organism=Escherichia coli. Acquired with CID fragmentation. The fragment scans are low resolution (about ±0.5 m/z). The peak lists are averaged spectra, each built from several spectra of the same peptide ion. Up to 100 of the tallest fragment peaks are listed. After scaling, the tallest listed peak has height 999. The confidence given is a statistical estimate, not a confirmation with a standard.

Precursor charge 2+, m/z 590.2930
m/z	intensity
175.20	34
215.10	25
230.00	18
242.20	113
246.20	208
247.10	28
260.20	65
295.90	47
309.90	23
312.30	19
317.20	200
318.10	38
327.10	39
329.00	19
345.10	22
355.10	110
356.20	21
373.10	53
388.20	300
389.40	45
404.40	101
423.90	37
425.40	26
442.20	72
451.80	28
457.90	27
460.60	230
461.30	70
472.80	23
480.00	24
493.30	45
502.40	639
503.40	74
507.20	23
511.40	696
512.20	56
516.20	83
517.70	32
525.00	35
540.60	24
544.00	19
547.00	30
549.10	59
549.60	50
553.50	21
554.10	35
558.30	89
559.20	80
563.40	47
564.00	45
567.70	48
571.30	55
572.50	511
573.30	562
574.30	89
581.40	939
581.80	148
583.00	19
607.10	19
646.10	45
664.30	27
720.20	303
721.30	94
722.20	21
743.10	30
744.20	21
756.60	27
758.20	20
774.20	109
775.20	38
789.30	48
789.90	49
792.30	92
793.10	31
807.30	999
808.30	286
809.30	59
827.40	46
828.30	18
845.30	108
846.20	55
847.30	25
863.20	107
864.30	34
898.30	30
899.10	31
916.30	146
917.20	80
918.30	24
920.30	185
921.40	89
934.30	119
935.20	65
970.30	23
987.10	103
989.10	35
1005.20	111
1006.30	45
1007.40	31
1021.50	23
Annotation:
175.20 → y1 +R
246.20 → y2 +A
317.20 → y3 +A
388.20 → y4 +A
516.20 → y5 +Q
573.30 → y6 +G
720.20 → y7 +M[+15.9949]
807.30 → y8 +S
404.40 → y8^2+
920.30 → y9 +L
460.60 → y9^2+
1021.50 → y10 +T
511.40 → y10^2+
260.20 → b3 +SAT
373.10 → b4 +L
664.30 → b7 +SM[+15.9949]G
792.30 → b8 +Q
863.20 → b9 +A
934.30 → b10 +A
1005.20 → b11 +A
789.30 → y8-H2O
502.40 → y10-H2O^2+
242.20 → b3-H2O
355.10 → b4-H2O
442.20 → b5-H2O
774.20 → b8-H2O
845.30 → b9-H2O
916.30 → b10-H2O
345.10 → a4
581.40 → precursor-H2O^2+
356.20 → b4-H2O 13C
389.40 → y4 13C
574.30 → y6 13C
721.30 → y7 13C
808.30 → y8 13C
864.30 → b9 13C
917.20 → b10-H2O 13C
921.40 → y9 13C
935.20 → b10 13C
1006.30 → b11 13C
First choice: SATLSM[+15.9949]GQAAAR [0.99]
Cleavages seen: 10 of 11
Species: Escherichia coli